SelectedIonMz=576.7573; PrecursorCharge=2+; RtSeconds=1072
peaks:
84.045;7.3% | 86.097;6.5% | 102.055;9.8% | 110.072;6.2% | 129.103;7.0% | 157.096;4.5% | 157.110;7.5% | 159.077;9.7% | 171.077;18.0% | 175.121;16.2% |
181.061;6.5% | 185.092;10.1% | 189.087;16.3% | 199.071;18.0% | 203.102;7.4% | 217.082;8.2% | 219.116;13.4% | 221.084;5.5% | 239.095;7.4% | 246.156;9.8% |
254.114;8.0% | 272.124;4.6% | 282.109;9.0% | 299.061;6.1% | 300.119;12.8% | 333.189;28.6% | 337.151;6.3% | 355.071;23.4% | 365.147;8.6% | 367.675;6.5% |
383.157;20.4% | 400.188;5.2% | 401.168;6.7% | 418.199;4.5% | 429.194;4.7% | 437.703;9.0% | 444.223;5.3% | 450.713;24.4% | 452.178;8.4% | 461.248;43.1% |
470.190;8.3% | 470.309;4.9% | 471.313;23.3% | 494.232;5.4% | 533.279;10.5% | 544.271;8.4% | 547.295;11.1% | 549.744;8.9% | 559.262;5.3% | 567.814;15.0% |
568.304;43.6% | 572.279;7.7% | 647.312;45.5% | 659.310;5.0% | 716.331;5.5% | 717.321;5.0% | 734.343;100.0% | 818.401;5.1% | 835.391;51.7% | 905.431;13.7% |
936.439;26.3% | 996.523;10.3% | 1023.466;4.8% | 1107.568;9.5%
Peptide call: ESTTSE[Carbamidomethyl]QSAR
Certainty: fairly high
Calculated mass: 1151.5055 Da
Source protein: ATP synthase F(1) complex subunit gamma, mitochondrial (ATP5F1C, P36542)
Residues: 244-253
Taxon: Homo sapiens
Precursor neutral mass: 1151.500 Da
Order not shown by the fragments: none
Annotated peaks: 734.343 y6; 835.391 y7; 647.312 y5; 461.248 y4; 333.189 y3; 936.439 y8; 199.071 b2-H2O; 189.087 a2; 175.121 y1; 300.119 b3-H2O; 185.092 int TT-H2O; 102.055 a1; 246.156 y2; 159.077 int SA; 217.082 b2; 157.110 y1-H2O; 203.102 int TT; 84.045 E-H2O immonium; 401.168 b4-H2O; 367.675 y6²⁺; 716.331 y6-H2O; 444.223 y4-NH3; 717.321 y6-NH3; 1023.466 y9; 418.199 y7²⁺

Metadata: Organism of origin: Homo sapiens. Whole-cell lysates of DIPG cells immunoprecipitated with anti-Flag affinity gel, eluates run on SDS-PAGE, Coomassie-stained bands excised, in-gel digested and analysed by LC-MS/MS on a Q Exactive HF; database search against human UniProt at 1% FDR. Sample conditions: material: anti-Flag immunoprecipitate from whole-cell lysate; extract: Flag affinity pull-down, SDS-PAGE gel bands. enzyme=trypsin. Fragment spectra were generated by HCD and measured on Q Exactive HF.